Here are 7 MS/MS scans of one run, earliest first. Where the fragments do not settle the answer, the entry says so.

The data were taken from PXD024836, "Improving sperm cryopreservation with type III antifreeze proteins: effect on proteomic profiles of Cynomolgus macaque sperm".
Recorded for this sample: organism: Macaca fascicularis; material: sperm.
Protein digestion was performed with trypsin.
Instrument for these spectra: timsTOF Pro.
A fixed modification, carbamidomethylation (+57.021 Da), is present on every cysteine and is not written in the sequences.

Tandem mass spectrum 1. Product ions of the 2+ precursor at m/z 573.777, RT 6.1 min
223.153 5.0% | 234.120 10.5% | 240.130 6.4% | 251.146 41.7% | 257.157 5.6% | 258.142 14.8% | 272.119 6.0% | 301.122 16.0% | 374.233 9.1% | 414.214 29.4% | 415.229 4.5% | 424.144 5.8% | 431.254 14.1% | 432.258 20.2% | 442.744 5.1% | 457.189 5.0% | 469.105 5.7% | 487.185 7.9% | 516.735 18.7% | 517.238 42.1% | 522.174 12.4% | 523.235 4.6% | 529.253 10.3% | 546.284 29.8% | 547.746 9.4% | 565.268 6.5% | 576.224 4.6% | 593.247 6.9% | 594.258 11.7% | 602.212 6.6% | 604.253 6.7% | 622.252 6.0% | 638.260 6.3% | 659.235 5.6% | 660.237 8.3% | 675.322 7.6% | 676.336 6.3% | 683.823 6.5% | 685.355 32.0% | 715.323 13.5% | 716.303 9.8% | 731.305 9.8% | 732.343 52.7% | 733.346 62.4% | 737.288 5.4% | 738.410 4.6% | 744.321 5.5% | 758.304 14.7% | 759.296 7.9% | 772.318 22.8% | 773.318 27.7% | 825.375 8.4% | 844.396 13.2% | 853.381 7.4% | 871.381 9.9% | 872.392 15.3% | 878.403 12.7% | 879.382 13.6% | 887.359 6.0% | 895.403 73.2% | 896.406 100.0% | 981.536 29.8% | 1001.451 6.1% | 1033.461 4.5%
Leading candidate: unassigned

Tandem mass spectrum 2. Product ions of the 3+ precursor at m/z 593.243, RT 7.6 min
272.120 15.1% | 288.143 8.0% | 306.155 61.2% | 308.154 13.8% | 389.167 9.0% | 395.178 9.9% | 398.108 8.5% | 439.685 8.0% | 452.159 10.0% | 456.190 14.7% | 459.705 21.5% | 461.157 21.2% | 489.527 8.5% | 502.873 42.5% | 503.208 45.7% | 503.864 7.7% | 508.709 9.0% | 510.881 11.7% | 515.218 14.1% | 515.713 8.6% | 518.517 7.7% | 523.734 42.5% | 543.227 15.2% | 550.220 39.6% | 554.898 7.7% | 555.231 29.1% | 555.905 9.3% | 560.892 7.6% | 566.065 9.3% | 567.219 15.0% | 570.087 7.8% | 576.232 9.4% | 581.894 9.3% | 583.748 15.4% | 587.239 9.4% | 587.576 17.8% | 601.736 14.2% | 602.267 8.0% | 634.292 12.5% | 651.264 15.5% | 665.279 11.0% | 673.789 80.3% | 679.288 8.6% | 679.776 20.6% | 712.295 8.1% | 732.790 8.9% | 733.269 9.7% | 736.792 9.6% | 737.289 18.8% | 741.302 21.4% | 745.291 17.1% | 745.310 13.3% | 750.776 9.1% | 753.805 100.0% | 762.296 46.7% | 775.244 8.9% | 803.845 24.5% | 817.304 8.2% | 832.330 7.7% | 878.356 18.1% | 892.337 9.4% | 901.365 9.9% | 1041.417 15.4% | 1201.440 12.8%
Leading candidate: no peptide assigned

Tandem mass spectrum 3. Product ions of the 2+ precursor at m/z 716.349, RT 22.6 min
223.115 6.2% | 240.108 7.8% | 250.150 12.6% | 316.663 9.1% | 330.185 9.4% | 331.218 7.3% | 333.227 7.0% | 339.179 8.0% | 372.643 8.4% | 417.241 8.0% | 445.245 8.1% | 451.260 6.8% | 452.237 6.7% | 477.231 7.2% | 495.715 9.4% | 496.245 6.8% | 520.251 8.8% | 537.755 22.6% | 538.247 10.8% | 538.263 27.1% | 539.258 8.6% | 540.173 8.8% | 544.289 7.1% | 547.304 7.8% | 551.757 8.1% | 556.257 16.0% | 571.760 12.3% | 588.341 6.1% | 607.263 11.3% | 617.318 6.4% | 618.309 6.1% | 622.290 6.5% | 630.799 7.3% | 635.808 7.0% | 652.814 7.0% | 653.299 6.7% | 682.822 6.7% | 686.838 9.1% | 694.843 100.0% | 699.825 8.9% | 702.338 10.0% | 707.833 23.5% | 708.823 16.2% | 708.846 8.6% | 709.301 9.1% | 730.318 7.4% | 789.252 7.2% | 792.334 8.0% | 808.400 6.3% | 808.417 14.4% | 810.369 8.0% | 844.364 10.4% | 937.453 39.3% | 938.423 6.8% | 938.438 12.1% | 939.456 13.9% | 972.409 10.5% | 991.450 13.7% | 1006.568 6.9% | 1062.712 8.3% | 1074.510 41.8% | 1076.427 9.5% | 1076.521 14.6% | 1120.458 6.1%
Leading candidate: unidentified

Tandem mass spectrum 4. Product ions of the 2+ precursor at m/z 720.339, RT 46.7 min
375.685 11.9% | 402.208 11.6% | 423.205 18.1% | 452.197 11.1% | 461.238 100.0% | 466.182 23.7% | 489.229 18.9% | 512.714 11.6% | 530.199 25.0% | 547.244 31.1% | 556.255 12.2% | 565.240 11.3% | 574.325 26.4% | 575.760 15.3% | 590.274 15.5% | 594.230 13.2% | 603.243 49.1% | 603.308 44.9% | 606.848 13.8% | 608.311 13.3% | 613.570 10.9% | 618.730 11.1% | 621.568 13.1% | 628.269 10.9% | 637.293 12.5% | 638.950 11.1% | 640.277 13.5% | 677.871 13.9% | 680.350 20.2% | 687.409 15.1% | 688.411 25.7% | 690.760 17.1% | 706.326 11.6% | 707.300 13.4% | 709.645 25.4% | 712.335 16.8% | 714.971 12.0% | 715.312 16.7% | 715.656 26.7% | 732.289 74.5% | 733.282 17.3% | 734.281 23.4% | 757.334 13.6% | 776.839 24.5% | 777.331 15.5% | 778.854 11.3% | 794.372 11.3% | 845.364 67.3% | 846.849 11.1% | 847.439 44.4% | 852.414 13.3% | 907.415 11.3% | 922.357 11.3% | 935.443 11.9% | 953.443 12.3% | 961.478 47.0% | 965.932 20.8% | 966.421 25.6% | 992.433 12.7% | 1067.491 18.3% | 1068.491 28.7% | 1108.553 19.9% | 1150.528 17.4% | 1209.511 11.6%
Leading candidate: EMAFNCLIGTAGR (confidence 95%)
PTMs: only the fixed ones; Backbone bonds with an ion: 6 of 12; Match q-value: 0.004
Ions assigned: y5 = 461.238, y6 = 574.325, y7 = 687.409, y8 = 847.439, y9 = 961.478, y10 = 1108.553

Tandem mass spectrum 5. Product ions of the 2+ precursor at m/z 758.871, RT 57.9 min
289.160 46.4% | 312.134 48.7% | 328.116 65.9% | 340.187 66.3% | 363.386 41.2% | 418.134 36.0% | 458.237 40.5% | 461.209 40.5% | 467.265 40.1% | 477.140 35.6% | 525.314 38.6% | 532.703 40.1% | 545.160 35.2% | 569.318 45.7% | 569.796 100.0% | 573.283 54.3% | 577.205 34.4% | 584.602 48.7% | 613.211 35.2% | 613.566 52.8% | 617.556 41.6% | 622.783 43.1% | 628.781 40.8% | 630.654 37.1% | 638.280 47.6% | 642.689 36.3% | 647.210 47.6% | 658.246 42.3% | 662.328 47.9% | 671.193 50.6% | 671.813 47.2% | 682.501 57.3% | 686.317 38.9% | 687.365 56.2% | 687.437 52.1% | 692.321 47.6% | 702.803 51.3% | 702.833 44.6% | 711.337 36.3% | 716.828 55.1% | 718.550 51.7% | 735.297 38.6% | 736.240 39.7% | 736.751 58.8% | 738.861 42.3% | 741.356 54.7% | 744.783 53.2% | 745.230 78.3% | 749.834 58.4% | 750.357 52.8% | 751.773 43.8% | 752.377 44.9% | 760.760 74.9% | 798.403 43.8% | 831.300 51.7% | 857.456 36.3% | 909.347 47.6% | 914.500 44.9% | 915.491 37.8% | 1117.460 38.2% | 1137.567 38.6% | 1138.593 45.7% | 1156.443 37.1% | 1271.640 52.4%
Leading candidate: unassigned

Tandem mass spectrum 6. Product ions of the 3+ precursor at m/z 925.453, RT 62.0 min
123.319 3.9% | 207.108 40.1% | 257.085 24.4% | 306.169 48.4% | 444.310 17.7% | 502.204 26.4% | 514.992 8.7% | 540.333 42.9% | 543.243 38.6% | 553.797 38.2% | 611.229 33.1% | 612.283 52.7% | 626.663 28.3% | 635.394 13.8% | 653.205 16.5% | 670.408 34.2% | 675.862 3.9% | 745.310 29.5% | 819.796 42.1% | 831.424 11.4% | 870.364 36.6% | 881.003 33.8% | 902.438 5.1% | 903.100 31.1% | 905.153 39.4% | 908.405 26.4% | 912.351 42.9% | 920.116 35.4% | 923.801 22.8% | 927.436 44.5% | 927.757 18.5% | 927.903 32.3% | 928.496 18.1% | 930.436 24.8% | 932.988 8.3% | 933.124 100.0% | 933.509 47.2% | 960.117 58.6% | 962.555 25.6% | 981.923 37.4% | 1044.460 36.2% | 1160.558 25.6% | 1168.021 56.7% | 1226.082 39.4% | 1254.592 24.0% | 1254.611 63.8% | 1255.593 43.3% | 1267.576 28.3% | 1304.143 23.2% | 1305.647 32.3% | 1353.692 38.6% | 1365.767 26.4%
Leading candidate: no reliable match

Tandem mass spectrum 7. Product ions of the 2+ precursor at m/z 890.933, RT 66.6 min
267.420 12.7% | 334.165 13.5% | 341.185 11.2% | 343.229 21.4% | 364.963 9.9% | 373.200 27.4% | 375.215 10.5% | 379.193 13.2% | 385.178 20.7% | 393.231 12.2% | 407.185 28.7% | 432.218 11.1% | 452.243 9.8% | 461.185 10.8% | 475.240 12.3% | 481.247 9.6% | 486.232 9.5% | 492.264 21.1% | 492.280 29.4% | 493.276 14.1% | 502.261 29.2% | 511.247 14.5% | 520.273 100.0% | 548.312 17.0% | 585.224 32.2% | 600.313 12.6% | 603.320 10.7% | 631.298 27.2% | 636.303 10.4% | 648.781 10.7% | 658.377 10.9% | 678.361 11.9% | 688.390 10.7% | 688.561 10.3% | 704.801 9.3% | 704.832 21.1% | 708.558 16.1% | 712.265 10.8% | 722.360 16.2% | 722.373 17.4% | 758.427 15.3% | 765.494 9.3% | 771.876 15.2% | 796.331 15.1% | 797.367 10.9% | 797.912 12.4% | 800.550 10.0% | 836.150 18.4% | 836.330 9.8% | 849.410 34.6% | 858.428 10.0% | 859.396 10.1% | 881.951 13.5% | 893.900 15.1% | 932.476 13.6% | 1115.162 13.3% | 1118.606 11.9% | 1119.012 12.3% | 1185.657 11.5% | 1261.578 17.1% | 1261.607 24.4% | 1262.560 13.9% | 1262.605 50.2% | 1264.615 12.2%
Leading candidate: unknown